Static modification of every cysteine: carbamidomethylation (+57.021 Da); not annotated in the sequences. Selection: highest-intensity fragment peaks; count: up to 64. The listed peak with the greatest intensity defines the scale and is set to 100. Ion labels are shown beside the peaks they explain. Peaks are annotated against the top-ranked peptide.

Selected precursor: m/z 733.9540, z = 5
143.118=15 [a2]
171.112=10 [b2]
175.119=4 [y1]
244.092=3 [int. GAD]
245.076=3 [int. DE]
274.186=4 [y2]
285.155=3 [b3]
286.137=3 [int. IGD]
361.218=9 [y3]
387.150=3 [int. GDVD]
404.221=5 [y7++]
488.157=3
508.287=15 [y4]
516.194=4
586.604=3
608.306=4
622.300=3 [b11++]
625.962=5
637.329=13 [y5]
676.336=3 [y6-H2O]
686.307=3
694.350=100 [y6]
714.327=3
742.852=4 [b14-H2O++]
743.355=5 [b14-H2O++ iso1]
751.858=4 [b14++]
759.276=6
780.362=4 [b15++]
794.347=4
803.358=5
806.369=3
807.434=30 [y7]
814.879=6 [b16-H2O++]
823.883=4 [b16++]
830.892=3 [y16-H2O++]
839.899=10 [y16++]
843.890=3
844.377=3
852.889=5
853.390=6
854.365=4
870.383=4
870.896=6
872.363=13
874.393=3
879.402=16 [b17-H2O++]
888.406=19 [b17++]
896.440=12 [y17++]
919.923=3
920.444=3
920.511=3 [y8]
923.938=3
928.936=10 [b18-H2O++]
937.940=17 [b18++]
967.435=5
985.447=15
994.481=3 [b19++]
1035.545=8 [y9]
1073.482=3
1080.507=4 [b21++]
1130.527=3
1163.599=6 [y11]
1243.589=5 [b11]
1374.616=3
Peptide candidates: {"GINTDSLYHELSTAGSEVIGDVDEGADLLGEFSVR": "99%"}
Modifications: none
Molecular formula: C157H245N41O60
Theoretical neutral mass: 3664.7380 Da
Explained intensity: 75%
Bonds covered: 20 of 34
From protein: C-Jun-amino-terminal kinase-interacting protein 3 (MAPK8IP3, Q9UPT6)
Organism: Homo sapiens
Precursor neutral mass: 3664.734 Da

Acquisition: In terms of species, the sample is from Homo sapiens. Fragmentation | HCD.